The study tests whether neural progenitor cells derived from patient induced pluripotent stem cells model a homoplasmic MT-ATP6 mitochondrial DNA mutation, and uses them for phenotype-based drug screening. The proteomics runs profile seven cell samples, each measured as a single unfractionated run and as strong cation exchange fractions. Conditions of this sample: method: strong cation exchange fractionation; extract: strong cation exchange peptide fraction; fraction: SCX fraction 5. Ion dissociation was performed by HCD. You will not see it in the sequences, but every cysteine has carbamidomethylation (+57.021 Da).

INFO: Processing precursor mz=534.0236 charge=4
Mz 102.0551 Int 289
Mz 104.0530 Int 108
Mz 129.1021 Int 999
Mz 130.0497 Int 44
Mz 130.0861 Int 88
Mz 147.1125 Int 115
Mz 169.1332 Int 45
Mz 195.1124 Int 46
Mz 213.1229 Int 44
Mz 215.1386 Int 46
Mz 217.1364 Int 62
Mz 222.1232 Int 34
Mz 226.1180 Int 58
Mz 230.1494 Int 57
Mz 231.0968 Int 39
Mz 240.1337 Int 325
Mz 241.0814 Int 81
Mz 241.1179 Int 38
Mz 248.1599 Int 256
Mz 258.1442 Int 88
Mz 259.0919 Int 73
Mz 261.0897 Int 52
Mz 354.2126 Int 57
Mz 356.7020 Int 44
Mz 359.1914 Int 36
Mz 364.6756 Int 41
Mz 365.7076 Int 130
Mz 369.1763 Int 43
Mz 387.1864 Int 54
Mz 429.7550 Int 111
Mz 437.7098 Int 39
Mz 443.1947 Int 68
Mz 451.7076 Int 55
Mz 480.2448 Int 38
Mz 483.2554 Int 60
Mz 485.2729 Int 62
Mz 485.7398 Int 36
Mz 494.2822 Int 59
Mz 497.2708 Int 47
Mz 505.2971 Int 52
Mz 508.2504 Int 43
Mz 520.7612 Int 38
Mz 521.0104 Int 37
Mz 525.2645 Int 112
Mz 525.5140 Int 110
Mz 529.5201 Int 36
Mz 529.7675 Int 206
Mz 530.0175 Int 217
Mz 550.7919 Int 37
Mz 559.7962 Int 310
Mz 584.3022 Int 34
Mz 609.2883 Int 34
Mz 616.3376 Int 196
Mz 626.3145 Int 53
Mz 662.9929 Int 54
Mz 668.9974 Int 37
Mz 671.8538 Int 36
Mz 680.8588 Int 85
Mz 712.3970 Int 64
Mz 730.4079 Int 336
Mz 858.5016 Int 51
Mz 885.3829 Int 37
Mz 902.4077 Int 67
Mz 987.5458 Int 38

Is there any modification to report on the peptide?
The answer is no.

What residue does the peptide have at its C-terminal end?
Lysine (K)

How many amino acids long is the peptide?
Length: 17 residues.

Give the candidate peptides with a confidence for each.
KEKEEEELMEKPQKETK (confidence 99%)

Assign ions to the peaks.
147.1125  y1+
248.1599  y2+
505.2971  y4+
730.4079  y6+
365.7076  y6++
858.5016  y7+
429.7550  y7++
987.5458  y8+
559.7962  y9++
616.3376  y10++
680.8588  y11++
668.9974  y16+++
258.1442  b2+
387.1864  b6++
902.4077  b7+
451.7076  b7++
508.2504  b8++
662.9929  b16+++
129.1021  y1-H2O+
130.0861  y1-NH3+
359.1914  y3-H2O+
712.3970  y6-H2O+
356.7020  y6-H2O++
485.2729  y8-H2O++
550.7919  y9-H2O++
671.8538  y11-H2O++
240.1337  b2-H2O+
241.1179  b2-NH3+
497.2708  b4-H2O+
626.3145  b5-H2O+
885.3829  b7-NH3+
443.1947  b7-NH3++
230.1494  a2+
529.5201  p-H2O++++
529.7675  p-NH3++++
226.1180  int PQ
231.0968  int ET
241.0814  int EE-H2O
259.0919  int EE
261.0897  int ME
354.2126  int KPQ
483.2554  int EKPQ
584.3022  int PQKET
102.0551  immonium E
104.0530  immonium M
530.0175  p-NH3++++ isotope

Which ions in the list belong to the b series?
b2, b6, b7, b8 and b16.